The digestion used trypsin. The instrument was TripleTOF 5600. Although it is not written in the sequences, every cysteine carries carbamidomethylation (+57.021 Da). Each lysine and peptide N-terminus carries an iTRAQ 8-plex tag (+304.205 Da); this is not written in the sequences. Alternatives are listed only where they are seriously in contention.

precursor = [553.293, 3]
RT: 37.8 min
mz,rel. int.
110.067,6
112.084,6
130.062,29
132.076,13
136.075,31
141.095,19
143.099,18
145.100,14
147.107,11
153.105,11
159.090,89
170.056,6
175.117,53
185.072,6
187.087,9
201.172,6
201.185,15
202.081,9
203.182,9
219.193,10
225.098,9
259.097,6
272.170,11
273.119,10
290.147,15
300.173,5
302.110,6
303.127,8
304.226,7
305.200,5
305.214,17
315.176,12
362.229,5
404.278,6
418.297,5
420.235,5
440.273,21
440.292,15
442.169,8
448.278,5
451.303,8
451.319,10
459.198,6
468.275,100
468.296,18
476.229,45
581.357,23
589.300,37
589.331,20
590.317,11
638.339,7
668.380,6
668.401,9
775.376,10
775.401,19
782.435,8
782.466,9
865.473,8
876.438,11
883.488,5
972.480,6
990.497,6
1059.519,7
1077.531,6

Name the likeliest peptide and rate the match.
YISNTWLWDR (99%)

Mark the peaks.
Y immonium 136.075 | W immonium 159.090 | y1 175.117 | y2-NH3 273.119 | y2 290.147 | int WL 300.173 | tag ion 305.214 | a1 440.273 | y3-NH3 459.198 | b1 468.275 | y3 476.229 | b2 581.357 | y4 589.300 | b3 668.401 | y5 775.401 | b4 782.435 | b5-H2O 865.473 | y6 876.438 | b5 883.488 | y7-H2O 972.480 | y7 990.497 | y8-H2O 1059.519 | y8 1077.531

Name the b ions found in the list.
b1, b2, b3, b4 and b5.

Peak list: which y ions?
y1, y2, y3, y4, y5, y6, y7 and y8.

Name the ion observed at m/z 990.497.
The peak at m/z 990.497 is the ion y7, which here means the last 7 residues (NTWLWDR), charge 1+.